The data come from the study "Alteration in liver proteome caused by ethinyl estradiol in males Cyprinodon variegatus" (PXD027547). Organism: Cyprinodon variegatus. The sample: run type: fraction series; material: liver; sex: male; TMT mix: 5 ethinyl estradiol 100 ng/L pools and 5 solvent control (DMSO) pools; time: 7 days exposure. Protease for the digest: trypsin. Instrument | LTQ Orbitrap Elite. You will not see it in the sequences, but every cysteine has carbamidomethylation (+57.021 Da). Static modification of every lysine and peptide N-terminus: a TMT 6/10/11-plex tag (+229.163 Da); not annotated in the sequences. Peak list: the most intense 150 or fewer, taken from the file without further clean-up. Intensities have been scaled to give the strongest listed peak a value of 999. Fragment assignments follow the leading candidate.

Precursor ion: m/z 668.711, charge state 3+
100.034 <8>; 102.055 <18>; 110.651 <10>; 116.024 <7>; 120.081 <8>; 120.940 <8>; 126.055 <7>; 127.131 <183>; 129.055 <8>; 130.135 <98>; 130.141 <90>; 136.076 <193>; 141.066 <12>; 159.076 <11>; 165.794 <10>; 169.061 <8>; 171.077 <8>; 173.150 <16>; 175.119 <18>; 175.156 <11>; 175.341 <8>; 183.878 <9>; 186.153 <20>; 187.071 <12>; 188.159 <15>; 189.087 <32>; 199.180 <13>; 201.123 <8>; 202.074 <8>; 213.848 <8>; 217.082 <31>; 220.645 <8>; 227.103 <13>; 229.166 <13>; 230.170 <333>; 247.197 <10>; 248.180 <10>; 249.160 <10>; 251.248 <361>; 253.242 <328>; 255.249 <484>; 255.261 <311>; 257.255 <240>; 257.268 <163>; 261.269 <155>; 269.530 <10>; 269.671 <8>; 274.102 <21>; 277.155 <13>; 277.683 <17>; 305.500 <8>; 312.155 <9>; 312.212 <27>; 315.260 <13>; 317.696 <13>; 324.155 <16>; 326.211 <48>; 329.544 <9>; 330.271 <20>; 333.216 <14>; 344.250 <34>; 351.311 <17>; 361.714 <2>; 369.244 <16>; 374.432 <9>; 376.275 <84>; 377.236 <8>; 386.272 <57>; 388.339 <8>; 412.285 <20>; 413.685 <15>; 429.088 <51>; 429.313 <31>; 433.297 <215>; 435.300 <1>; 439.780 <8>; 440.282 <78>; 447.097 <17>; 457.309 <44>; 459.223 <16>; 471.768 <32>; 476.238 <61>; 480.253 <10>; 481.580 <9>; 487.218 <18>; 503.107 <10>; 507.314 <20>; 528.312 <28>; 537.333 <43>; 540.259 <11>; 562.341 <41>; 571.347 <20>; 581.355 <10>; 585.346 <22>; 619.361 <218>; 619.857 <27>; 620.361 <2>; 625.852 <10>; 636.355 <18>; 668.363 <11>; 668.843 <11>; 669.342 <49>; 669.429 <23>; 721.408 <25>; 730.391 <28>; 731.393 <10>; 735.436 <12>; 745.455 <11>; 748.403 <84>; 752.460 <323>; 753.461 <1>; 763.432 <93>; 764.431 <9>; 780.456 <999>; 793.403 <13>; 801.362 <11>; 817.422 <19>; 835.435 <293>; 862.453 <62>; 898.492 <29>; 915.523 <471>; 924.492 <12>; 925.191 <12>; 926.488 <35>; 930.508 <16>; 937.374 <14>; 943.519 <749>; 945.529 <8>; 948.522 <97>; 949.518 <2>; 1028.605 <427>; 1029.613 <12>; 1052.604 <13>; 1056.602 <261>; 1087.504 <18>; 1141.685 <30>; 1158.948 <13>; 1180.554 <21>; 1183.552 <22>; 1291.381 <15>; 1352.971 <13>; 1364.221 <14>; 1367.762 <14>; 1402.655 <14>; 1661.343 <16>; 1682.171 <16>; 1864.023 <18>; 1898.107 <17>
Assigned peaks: 376.275: y1 +K, 433.297: y2 +G, 562.341: y3 +E, 619.361: y4 +G, 748.403: y5 +E, 835.435: y6 +S, 948.522: y7 +I, 386.272: b1 +R, 457.309: b2 +A, 277.683: b3²⁺ +P, 326.211: b4²⁺ +P, 780.456: b5 +E, 943.519: b6 +Y, 1056.602: b7 +I, 585.346: b8²⁺ +I, 730.391: y5-H2O, 817.422: y6-H2O, 930.508: y7-H2O, 440.282: b2-NH3, 220.645: b2-NH3²⁺, 537.333: b3-NH3, 317.696: b4-NH3²⁺, 763.432: b5-NH3, 926.488: b6-NH3, 1367.762: b10-H2O, 429.313: a2, 752.460: a5, 915.523: a6, 1028.605: a7, 159.076: internal EG-CO, 169.061: internal EG-H2O, 187.071: internal EG, 189.087: internal SE-CO, 201.123: internal IS, 217.082: internal SE, 227.103: internal PE, 249.160: internal YI-CO, 274.102: internal SEG, 277.155: internal YI, 324.155: internal PPE, 487.218: internal PPEY, 102.055: imm. E, 136.076: imm. Y, 230.170: intact tag, 127.131: tag reporter, 130.135: tag reporter, 130.141: tag reporter, 620.361: y4 iso1, 731.393: y5-H2O iso1, 753.461: a5 iso1, 764.431: b5-NH3 iso1, 949.518: y7 iso1, 1029.613: a7 iso1
Ranking:
  RAPPEYIISEGEGK	99%
PTMs: only the fixed ones; Elemental formula: C84[13C]8H148N20[15N]2O27; Matched intensity: 63%; Bonds covered: 13 of 13; Source protein: Sulfurtransferase (A0A3Q2FFJ3); Location: 280-293; Precursor neutral mass: 2003.111 Da